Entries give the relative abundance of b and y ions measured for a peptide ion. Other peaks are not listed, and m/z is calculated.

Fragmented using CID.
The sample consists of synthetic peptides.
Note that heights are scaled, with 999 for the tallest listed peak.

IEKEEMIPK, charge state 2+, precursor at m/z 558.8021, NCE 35
- 243.134 (150) = b2
- 244.166 (539) = y2
- 250.639 (10) = b4^2
- 357.250 (70) = y3
- 371.229 (70) = b3
- 373.691 (20) = y6^2
- 380.681 (20) = b6^2
- 437.739 (999) = y7^2
- 485.749 (120) = b8^2
- 488.290 (140) = y4
- 500.271 (150) = b4
- 502.260 (350) = y8^2
- 617.333 (190) = y5
- 629.314 (90) = b5
- 746.375 (430) = y6
- 760.355 (120) = b6
- 873.439 (789) = b7
- 874.470 (879) = y7
- 970.491 (70) = b8
- 1003.513 (90) = y8

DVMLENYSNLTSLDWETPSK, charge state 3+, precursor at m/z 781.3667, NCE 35
- 331.198 (30) = y3
- 346.143 (90) = b3
- 374.187 (10) = y6^2
- 431.701 (20) = y7^2
- 432.245 (80) = y4
- 459.227 (80) = b4
- 488.243 (20) = y8^2
- 531.759 (20) = y9^2
- 561.288 (60) = y5
- 582.283 (80) = y10^2
- 588.270 (70) = b5
- 638.825 (30) = y11^2
- 695.846 (40) = y12^2
- 702.313 (70) = b6
- 739.362 (140) = y13^2
- 747.367 (70) = y6
- 820.894 (30) = y14^2
- 862.394 (110) = y7
- 865.376 (40) = b7
- 877.915 (310) = y15^2
- 942.437 (719) = y16^2
- 952.408 (30) = b8
- 975.478 (70) = y8
- 998.979 (659) = y17^2
- 1062.510 (90) = y9
- 1064.499 (999) = y18^2
- 1066.451 (50) = b9
- 1114.033 (20) = y19^2
- 1163.558 (60) = y10
- 1179.535 (40) = b10
- 1280.583 (20) = b11
- 1367.615 (10) = b12
- 1595.726 (20) = b14

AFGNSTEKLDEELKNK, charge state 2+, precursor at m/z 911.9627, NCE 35
- 261.156 (85) = y2
- 389.251 (152) = y3
- 390.177 (68) = b4
- 477.209 (34) = b5
- 502.335 (305) = y4
- 578.257 (34) = b6
- 596.778 (51) = b11^2
- 631.377 (152) = y5
- 661.299 (51) = b12^2
- 673.862 (68) = y11^2
- 707.299 (119) = b7
- 717.841 (135) = b13^2
- 760.420 (626) = y6
- 774.399 (119) = y13^2
- 781.888 (68) = b14^2
- 802.910 (593) = y14^2
- 835.394 (119) = b8
- 838.910 (999) = b15^2
- 875.447 (390) = y7
- 876.444 (339) = y15^2
- 948.479 (288) = b9
- 988.531 (372) = y8
- 1063.505 (931) = b10
- 1116.626 (474) = y9
- 1192.548 (271) = b11
- 1245.668 (169) = y10
- 1321.591 (406) = b12
- 1346.716 (186) = y11
- 1433.748 (119) = y12
- 1434.675 (643) = b13
- 1547.791 (34) = y13
- 1562.770 (474) = b14
- 1604.813 (51) = y14

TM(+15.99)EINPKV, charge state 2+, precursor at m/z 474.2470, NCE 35
- 246.181 (95) = y2
- 249.090 (24) = b2
- 343.234 (666) = y3
- 350.205 (24) = y6^2
- 415.707 (999) = b7^2
- 457.277 (856) = y4
- 491.217 (214) = b4
- 570.361 (48) = y5
- 605.260 (642) = b5
- 702.313 (214) = b6
- 830.408 (166) = b7

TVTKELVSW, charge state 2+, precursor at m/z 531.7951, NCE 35
- 201.123 (241) = b2
- 205.097 (276) = y1
- 292.129 (609) = y2
- 302.171 (34) = b3
- 391.198 (149) = y3
- 430.266 (46) = b4
- 431.737 (23) = y7^2
- 481.271 (34) = y8^2
- 504.282 (69) = y4
- 559.309 (23) = b5
- 633.324 (34) = y5
- 672.393 (230) = b6
- 761.419 (57) = y6
- 771.461 (689) = b7
- 858.493 (310) = b8
- 862.467 (999) = y7

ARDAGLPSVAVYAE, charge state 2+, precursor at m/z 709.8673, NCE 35
- 219.098 (90) = y2
- 343.172 (20) = b3
- 382.161 (370) = y3
- 384.704 (20) = b8^2
- 414.210 (30) = b4
- 434.238 (20) = b9^2
- 469.756 (100) = b10^2
- 471.231 (50) = b5
- 481.229 (130) = y4
- 519.291 (230) = b11^2
- 552.266 (240) = y5
- 584.315 (859) = b6
- 600.822 (669) = b12^2
- 636.341 (999) = b13^2
- 651.335 (90) = y6
- 674.349 (50) = y13^2
- 681.368 (100) = b7
- 768.400 (70) = b8
- 835.420 (789) = y8
- 867.468 (440) = b9
- 938.505 (290) = b10
- 948.504 (30) = y9
- 1005.525 (10) = y10
- 1037.574 (979) = b11
- 1191.589 (10) = y12
- 1200.637 (330) = b12
- 1271.674 (40) = b13

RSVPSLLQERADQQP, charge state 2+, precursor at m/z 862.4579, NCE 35
- 487.215 (20) = y4
- 527.294 (20) = b5
- 583.836 (30) = b10^2
- 619.354 (30) = b11^2
- 640.378 (80) = b6
- 642.831 (20) = y11^2
- 676.868 (999) = b12^2
- 714.353 (60) = y6
- 740.897 (90) = b13^2
- 753.462 (50) = b7
- 784.407 (30) = y14^2
- 804.926 (370) = b14^2
- 881.520 (20) = b8
- 1010.563 (60) = b9
- 1084.538 (10) = y9
- 1197.622 (10) = y10
- 1352.728 (20) = b12
- 1480.775 (20) = y13
- 1567.807 (20) = y14